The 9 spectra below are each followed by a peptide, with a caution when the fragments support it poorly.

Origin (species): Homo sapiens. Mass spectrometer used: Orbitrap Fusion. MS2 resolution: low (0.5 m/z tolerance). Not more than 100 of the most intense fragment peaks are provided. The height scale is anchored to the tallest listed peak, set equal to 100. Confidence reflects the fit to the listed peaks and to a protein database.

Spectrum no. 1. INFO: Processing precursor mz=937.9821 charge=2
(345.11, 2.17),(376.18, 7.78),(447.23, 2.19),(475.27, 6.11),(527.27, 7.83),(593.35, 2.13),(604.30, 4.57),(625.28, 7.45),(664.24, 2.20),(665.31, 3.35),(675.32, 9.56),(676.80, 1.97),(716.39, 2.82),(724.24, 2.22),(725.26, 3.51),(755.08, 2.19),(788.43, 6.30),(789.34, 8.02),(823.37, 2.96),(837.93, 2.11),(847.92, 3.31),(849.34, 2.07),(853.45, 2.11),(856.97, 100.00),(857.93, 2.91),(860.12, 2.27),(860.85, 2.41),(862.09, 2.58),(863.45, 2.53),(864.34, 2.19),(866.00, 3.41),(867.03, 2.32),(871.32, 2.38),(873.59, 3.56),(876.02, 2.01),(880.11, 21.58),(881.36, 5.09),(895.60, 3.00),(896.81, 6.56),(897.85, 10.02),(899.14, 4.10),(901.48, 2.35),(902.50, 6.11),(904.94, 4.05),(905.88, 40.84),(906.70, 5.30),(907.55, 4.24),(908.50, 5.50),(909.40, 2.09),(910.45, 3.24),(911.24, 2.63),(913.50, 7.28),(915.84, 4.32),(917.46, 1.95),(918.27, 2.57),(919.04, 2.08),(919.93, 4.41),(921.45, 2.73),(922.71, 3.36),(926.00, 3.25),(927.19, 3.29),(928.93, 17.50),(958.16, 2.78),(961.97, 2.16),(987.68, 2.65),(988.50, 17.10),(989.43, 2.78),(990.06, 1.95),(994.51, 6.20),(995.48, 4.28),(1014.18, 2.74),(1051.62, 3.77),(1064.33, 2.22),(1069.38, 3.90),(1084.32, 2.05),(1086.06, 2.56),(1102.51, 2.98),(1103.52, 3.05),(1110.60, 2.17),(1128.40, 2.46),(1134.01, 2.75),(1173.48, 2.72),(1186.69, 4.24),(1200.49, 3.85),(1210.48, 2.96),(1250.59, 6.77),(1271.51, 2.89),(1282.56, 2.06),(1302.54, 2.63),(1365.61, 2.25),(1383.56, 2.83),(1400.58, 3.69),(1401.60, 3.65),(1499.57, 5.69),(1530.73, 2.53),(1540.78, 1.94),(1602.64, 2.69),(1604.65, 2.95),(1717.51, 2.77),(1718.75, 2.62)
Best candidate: [TMT6plex]-S[Phospho]LDM[Oxidation]DSIIAEVK[TMT6plex]
Chance of being right: 99%
Chemical formula: C72[13C]8H138N15[15N]2O29PS
Residues whose order the peaks leave open: S1-L2
Annotated peaks: 376.18: y1 | 475.27: y2 | 527.27: b3-H3PO4 | 604.30: y3 | 625.28: b3 | 675.32: y4 | 788.43: y5 | 789.34: b5-H3PO4 | 901.48: y6 | 928.93: parent-H2O^2 | 988.50: y7 | 989.43: b7-H3PO4 | 1069.38: b7-H2O | 1102.51: b8-H3PO4 | 1103.52: y8 | 1173.48: b9-H3PO4 | 1200.49: b8 | 1250.59: y9 | 1271.51: b9 | 1302.54: b10-H3PO4 | 1365.61: y10 | 1400.58: b10 | 1401.60: b11-H3PO4 | 1499.57: b11

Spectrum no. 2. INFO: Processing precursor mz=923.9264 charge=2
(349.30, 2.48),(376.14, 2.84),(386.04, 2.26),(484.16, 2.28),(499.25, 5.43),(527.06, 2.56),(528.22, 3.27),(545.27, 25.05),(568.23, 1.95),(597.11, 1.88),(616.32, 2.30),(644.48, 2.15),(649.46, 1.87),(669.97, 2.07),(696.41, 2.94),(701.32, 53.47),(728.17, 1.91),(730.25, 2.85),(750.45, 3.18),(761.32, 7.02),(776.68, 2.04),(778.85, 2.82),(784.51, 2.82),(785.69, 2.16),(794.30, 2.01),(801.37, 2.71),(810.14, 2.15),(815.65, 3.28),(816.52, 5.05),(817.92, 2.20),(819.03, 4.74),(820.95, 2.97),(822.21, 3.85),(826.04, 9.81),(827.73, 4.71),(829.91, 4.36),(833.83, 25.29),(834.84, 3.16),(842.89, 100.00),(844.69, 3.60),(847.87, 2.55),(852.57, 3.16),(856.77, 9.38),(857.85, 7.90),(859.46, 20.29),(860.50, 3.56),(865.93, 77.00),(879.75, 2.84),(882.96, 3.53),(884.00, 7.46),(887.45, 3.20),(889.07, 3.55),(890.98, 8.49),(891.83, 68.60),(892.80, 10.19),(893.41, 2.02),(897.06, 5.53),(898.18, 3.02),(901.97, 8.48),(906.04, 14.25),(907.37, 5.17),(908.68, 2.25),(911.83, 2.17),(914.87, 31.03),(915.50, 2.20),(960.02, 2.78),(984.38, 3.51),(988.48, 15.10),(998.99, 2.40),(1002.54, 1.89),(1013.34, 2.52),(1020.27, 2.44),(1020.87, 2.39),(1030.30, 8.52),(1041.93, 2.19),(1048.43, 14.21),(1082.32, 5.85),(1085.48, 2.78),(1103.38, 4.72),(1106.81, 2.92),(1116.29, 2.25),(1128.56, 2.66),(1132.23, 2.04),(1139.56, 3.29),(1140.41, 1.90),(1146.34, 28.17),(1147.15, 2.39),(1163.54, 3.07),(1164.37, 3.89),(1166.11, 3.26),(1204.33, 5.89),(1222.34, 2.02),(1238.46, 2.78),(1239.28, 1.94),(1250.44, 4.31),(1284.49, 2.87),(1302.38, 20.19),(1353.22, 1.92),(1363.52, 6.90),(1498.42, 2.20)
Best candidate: [TMT6plex]-SS[Phospho]LM[Oxidation]DTADGVPVSSR
Chance of being right: 70%
Could also be: [TMT6plex]-S[Phospho]SLM[Oxidation]DTADGVPVSSR (confidence 30%)
Same sequence; the site is what is uncertain.
Annotated peaks (first sequence): 349.30: y3 | 386.04: b2-H3PO4 | 484.16: b2 | 499.25: b3-H3PO4 | 528.22: y5-NH3 | 545.27: y5 | 644.48: y6 | 701.32: y7 | 761.32: b5-H3PO4 | 859.46: b5 | 860.50: b5 isotope | 887.45: y9 | 914.87: parent-H2O^2 | 988.48: y10 | 1013.34: b7-H2O | 1048.43: b8-H3PO4 | 1085.48: y11-H2O | 1103.38: y11 | 1146.34: b8 | 1147.15: b8 isotope | 1250.44: y12 | 1284.49: b10-H2O | 1302.38: b10 | 1363.52: y13

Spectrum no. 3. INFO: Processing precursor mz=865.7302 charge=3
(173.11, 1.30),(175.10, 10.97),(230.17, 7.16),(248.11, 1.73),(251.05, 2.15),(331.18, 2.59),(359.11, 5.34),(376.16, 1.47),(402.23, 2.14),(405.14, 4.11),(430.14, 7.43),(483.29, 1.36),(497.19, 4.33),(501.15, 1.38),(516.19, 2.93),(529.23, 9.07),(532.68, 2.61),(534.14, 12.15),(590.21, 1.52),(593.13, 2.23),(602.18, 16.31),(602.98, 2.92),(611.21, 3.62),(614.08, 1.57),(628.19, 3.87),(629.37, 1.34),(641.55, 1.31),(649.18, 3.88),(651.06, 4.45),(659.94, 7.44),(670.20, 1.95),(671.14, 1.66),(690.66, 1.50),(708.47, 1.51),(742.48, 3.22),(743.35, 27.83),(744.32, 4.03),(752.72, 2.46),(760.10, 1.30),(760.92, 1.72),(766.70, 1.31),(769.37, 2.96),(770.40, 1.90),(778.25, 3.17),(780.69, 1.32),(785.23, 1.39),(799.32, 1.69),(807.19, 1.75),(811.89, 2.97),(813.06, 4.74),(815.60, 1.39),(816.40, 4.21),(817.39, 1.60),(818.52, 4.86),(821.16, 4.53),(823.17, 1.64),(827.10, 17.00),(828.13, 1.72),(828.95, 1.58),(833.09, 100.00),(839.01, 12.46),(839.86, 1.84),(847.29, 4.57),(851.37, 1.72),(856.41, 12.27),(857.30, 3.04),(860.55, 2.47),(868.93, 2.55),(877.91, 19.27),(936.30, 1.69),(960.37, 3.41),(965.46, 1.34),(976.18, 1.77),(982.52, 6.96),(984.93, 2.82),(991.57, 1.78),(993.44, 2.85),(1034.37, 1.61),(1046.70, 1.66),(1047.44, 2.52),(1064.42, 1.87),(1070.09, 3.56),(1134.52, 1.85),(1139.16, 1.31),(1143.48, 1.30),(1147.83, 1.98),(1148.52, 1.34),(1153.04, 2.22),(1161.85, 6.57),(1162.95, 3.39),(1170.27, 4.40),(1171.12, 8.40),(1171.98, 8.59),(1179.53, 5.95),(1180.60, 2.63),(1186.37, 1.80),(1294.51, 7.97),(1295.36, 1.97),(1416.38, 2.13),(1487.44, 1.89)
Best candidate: [TMT6plex]-EAVVDLHADDSRIS[Phospho]EDETER
Chance of being right: 90%
Could also be: [TMT6plex]-EAVVDLHADDS[Phospho]RISEDETER (confidence 10%)
Same sequence; the site is what is uncertain.
Chemical formula: C100[13C]4H169N29[15N]O45P
Residues whose order the peaks leave open: S11-R12, I13-S14, T18-E19
Annotated peaks (first sequence): 175.10: y1 | 331.18: a1 | 359.11: b1 | 402.23: a2 | 405.14: y3 | 430.14: b2 | 497.19: b7^2 | 516.19: y4-H2O | 529.23: b3 | 532.68: b8^2 | 534.14: y4 | 602.18: y10-H3PO4^2 | 628.19: b4 | 629.37: b4 isotope | 649.18: y5 | 659.94: y11-H3PO4^2 | 743.35: b5 | 744.32: b5 isotope | 752.72: y13-H3PO4^2 | 769.37: b12^2 | 778.25: y6 | 833.09: parent-H3PO4^3 | 847.29: y7-H3PO4 | 856.41: b6 | 857.30: b6 isotope | 860.55: b14-H3PO4^2 | 877.91: y15-H3PO4^2 | 960.37: y8-H3PO4 | 982.52: b16-H3PO4^2 | 993.44: b7 | 1070.09: y19-H3PO4^2 | 1161.85: b19-H3PO4^2 | 1179.53: b9 | 1180.60: b9 isotope | 1294.51: b10 | 1295.36: b10 isotope | 1416.38: y11

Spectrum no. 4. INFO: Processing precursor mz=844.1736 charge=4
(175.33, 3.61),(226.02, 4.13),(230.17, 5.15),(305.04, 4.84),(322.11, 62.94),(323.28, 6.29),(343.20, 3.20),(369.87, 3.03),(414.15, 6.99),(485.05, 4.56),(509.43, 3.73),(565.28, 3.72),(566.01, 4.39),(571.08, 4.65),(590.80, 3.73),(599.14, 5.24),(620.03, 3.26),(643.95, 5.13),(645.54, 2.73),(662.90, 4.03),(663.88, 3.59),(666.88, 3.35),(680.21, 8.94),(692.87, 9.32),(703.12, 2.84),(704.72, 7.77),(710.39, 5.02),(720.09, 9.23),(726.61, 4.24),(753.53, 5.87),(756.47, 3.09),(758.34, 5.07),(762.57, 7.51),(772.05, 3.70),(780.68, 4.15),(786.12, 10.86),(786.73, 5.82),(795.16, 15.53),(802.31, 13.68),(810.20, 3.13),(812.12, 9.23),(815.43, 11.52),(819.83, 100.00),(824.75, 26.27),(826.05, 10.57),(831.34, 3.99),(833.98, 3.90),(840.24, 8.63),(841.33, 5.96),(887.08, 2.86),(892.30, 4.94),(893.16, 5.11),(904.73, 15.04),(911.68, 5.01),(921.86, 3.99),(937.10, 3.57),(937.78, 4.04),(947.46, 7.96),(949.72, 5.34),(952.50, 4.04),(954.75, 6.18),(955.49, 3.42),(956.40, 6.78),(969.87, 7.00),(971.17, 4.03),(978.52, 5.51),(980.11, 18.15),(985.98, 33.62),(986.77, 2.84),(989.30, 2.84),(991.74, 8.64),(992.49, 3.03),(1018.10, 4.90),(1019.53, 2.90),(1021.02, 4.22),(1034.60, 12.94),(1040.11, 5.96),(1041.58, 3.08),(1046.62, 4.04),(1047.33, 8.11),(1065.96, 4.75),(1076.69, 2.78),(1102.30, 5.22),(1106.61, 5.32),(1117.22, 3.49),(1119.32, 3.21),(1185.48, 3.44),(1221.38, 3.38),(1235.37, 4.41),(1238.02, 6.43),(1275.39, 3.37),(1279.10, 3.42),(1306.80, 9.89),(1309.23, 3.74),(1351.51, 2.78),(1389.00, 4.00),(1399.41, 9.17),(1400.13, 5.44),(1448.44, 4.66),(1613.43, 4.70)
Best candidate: [TMT6plex]-LAASTEPQGPRPVLGRES[Phospho]VQVPDDQDFR
Chance of being right: 60%
Could also be: [TMT6plex]-LAAS[Phospho]TEPQGPRPVLGRESVQVPDDQDFR (confidence 25%); [TMT6plex]-LAAST[Phospho]EPQGPRPVLGRESVQVPDDQDFR (confidence 15%)
Same sequence; the site is what is uncertain.
Annotated peaks (first sequence): 322.11: y2 | 343.20: b1 | 414.15: b2 | 565.28: y4 | 680.21: y5 | 795.16: y6 | 802.31: b6 | 819.83: parent-H3PO4^4 | 826.05: y21^3 | 892.30: y7 | 904.73: b24-H3PO4^3 | 980.11: b25^3 | 985.98: b17-H2O^2 | 1034.60: b27-H3PO4^3

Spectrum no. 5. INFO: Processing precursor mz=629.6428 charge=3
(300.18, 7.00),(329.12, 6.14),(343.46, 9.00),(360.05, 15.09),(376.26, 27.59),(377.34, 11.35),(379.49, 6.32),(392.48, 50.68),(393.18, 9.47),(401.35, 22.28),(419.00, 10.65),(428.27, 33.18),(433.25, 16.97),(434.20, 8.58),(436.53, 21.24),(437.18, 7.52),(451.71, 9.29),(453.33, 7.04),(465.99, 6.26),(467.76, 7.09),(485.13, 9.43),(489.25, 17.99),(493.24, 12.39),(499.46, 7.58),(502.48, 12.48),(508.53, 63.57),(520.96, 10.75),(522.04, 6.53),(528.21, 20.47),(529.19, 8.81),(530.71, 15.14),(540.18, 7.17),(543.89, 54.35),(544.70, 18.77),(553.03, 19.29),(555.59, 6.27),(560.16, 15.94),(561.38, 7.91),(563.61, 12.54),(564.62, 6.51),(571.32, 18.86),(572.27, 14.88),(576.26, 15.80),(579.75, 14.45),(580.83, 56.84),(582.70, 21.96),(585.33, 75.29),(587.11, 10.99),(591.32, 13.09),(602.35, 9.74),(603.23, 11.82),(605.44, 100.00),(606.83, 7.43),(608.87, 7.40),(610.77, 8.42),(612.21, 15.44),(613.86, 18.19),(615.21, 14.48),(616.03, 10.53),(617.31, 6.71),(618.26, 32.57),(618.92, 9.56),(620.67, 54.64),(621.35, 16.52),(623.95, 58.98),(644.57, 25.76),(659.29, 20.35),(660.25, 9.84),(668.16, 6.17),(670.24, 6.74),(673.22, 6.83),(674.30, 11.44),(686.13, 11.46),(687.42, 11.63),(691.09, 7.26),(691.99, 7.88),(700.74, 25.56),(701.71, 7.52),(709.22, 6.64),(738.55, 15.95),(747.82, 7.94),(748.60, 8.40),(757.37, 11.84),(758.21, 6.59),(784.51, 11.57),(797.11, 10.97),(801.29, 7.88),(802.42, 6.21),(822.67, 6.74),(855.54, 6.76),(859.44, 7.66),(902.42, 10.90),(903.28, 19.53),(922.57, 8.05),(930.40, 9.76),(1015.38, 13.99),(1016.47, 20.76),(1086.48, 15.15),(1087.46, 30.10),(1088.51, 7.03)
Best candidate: [TMT6plex]-DELADEIANSS[Phospho]GK[TMT6plex]
Chance of being right: 85%
Could also be: [TMT6plex]-DELADEIANS[Phospho]SGK[TMT6plex] (confidence 15%)
Same sequence; the site is what is uncertain.
Chemical formula: C70[13C]8H130N17[15N]2O32P
Residues whose order the peaks leave open: D1-A4, D5-E6
Annotated peaks (first sequence): 376.26: y1 | 433.25: y2 | 451.71: b6^2 | 493.24: y7^2 | 508.53: b7^2 | 543.89: b8^2 | 615.21: y9^2 | 623.95: parent-H2O^3 | 644.57: b10^2 | 687.42: y4 | 801.29: y5 | 902.42: b6 | 1015.38: b7 | 1086.48: b8

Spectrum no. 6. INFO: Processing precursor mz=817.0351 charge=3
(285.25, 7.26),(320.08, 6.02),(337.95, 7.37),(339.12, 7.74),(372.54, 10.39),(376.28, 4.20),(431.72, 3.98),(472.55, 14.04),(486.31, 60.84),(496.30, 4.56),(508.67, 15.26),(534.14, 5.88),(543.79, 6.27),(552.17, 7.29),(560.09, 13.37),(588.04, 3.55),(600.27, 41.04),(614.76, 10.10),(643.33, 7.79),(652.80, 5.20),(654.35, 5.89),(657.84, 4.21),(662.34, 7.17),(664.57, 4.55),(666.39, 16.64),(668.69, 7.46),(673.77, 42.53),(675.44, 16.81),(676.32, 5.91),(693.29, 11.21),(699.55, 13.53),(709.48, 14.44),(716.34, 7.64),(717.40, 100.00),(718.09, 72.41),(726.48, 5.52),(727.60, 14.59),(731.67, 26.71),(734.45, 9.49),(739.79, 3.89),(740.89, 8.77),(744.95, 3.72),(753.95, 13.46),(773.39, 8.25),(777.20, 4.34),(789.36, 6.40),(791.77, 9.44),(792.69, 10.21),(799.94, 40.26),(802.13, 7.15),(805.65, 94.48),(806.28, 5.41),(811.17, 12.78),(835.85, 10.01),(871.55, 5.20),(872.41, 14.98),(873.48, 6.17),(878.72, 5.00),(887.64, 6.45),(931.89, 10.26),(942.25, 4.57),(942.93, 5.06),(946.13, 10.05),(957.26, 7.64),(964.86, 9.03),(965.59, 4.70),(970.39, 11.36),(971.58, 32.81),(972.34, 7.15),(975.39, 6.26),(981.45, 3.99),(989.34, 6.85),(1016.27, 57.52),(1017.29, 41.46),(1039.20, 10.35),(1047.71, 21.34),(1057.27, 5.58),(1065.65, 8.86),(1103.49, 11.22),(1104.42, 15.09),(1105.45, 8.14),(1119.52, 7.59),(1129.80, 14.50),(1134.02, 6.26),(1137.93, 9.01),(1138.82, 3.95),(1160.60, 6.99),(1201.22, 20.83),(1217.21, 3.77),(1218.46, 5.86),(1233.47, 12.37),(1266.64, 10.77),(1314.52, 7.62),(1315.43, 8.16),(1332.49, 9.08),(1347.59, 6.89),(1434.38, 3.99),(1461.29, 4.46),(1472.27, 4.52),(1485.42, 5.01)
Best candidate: [TMT6plex]-SS[Phospho]FLQVFNNSPDESSYYR
Chance of being right: 75%
Could also be: [TMT6plex]-S[Phospho]SFLQVFNNSPDESSYYR (confidence 25%)
Same sequence; the site is what is uncertain.
Annotated peaks (first sequence): 486.31: b6^2 | 508.67: y8^2 | 600.27: y10-H2O^2 | 666.39: y11^2 | 673.77: b9^2 | 675.44: y5 | 676.32: y5 isotope | 717.40: b10^2 | 726.48: b4-H2O | 739.79: y12^2 | 789.36: y13^2 | 811.17: parent-H2O^3 | 872.41: b5 | 931.89: b14^2 | 971.58: b6 | 1016.27: y8 | 1017.29: y8 isotope | 1047.71: b16-H2O^2 | 1103.49: y9 | 1137.93: b17^2

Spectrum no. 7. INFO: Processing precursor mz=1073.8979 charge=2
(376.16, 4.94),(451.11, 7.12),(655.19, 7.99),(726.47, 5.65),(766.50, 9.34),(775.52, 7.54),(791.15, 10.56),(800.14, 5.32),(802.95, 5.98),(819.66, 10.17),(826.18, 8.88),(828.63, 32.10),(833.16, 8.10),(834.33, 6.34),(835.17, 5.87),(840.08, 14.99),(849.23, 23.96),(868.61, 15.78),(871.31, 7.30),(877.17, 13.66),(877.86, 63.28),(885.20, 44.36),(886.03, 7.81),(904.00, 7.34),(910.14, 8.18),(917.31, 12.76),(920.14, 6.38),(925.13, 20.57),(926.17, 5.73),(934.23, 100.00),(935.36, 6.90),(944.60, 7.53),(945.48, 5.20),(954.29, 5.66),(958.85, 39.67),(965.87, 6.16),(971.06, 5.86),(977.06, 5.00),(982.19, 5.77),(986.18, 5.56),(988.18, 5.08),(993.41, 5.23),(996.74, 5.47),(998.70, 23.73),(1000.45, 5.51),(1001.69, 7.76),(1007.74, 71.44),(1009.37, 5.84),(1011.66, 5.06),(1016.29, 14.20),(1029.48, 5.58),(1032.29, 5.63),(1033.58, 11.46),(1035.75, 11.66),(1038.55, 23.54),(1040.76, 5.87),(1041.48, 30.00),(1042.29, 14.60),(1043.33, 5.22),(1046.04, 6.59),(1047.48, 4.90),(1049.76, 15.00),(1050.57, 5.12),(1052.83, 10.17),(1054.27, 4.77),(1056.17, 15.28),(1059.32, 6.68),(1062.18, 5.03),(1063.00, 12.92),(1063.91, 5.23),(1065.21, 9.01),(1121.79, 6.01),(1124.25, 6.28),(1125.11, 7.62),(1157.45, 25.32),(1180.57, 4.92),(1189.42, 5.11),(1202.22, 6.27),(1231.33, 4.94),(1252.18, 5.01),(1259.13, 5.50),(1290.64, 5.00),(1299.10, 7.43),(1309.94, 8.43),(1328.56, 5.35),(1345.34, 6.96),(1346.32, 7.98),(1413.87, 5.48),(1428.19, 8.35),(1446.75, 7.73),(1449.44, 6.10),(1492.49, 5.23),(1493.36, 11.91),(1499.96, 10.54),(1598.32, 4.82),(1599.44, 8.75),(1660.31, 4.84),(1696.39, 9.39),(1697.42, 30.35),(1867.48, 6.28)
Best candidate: unidentified

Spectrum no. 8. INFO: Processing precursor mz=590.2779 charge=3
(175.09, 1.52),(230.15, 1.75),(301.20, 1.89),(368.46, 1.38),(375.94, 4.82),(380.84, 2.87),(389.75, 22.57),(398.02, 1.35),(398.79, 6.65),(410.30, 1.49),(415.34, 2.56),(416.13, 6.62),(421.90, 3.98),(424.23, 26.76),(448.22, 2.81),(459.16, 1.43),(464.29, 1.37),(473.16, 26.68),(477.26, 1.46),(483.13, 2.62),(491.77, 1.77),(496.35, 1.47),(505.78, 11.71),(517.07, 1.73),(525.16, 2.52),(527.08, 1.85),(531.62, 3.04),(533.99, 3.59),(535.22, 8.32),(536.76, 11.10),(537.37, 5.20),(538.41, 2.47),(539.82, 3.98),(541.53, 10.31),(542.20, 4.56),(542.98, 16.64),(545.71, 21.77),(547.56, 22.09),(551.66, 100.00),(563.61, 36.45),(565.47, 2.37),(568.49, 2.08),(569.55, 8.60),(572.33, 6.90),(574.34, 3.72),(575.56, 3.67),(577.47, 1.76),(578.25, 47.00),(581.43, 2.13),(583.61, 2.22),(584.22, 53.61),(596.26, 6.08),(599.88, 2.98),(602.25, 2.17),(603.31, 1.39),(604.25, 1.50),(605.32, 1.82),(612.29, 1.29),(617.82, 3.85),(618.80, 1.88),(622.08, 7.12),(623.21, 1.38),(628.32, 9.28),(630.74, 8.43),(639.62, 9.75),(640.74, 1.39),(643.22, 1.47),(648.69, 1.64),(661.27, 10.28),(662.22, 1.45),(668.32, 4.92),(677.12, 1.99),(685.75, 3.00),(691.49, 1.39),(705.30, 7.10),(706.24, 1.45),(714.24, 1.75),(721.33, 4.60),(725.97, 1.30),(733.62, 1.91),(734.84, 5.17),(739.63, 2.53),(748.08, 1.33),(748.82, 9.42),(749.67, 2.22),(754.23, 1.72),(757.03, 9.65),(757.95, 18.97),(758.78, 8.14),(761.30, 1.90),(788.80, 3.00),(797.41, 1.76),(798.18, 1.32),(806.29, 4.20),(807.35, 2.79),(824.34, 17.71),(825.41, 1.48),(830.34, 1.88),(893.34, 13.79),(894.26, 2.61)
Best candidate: [TMT6plex]-AFSSRS[Phospho]YTSGPGSR
Chance of being right: 90%
Chemical formula: C69[13C]4H115N21[15N]O27P
Residues whose order the peaks leave open: Y7-S9, P11-R14
Annotated peaks: 389.75: b5^2 | 416.13: y4 | 424.23: b6-H3PO4^2 | 448.22: b2 | 473.16: y5 | 505.78: b7-H3PO4^2 | 525.16: y10-H3PO4^2 | 535.22: b3 | 542.20: y6-H2O | 545.71: b7-H2O^2 | 574.34: y10^2 | 584.22: parent-H2O^3 | 599.88: b9-H3PO4^2 | 617.82: y11^2 | 628.32: b10-H3PO4^2 | 661.27: y7 or y12^2 | 685.75: y13-H3PO4^2 | 705.30: b12-H3PO4^2 | 734.84: y13^2 | 748.82: b13-H3PO4^2 | 824.34: y8 | 825.41: y8 isotope | 893.34: y9-H3PO4 | 894.26: y9-H3PO4 isotope

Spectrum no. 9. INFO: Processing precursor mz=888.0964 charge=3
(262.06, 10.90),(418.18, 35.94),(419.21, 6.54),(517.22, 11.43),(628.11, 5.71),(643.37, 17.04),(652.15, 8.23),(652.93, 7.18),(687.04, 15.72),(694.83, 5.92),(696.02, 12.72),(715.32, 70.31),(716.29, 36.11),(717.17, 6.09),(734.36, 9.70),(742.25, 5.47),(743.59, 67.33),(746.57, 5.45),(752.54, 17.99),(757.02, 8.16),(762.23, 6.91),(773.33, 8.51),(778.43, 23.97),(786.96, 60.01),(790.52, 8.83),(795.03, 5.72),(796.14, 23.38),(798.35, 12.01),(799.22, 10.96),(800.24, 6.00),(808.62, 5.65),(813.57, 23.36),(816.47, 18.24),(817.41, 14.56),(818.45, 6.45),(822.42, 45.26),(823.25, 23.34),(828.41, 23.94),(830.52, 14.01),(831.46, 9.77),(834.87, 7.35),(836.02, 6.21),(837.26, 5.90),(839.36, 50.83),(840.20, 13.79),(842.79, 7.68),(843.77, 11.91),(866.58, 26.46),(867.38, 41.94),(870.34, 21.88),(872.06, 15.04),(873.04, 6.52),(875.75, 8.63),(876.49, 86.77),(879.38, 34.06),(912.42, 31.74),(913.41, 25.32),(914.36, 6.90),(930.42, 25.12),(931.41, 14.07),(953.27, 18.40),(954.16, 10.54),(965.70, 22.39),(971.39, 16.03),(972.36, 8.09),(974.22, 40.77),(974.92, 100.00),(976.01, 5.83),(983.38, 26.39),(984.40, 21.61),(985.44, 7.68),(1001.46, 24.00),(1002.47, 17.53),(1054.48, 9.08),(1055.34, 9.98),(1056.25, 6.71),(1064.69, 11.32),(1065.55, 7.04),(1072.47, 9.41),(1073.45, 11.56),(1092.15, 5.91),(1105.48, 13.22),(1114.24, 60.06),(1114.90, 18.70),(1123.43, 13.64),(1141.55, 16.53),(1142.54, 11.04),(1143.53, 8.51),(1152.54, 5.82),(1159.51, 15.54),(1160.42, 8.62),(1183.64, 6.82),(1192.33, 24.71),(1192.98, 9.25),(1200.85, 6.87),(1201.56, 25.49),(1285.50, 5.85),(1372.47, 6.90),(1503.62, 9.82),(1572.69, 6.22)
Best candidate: [TMT6plex]-AES[Phospho]SSSISSSASLSAANTPTVGVSR
Chance of being right: 40%
Could also be: [TMT6plex]-AESS[Phospho]SSISSSASLSAANTPTVGVSR (confidence 15%); [TMT6plex]-AESSSSISSS[Phospho]ASLSAANTPTVGVSR (confidence 10%); [TMT6plex]-AESSS[Phospho]SISSSASLSAANTPTVGVSR (confidence 10%); something unlisted (confidence 25%)
Same sequence; the site is what is uncertain.
Annotated peaks (first sequence): 262.06: y2 | 418.18: y4 | 419.21: y4 isotope | 517.22: y5 | 696.02: b12^2 | 715.32: y7 | 716.29: y7 isotope | 743.59: b13-H2O^2 | 752.54: b13^2 | 786.96: b14-H2O^2 | 796.14: b14^2 | 798.35: y8-H2O | 816.47: y8 | 822.42: b15-H2O^2 | 867.38: b16^2 | 912.42: y9-H2O | 930.42: y9 | 931.41: y9 isotope | 953.27: b7-H2O | 954.16: b7-H2O isotope | 971.39: b7 | 972.36: b7 isotope | 974.92: b18^2 | 983.38: y10-H2O | 1001.46: y10 | 1002.47: y10 isotope | 1054.48: y11-H2O | 1064.69: b20-H2O^2 | 1072.47: y11 | 1073.45: b20^2 | 1114.24: b21-H2O^2 | 1123.43: b21^2 | 1159.51: y12 | 1160.42: y12 isotope | 1285.50: b11-H2O | 1372.47: b12-H2O | 1503.62: b13 | 1572.69: b14-H2O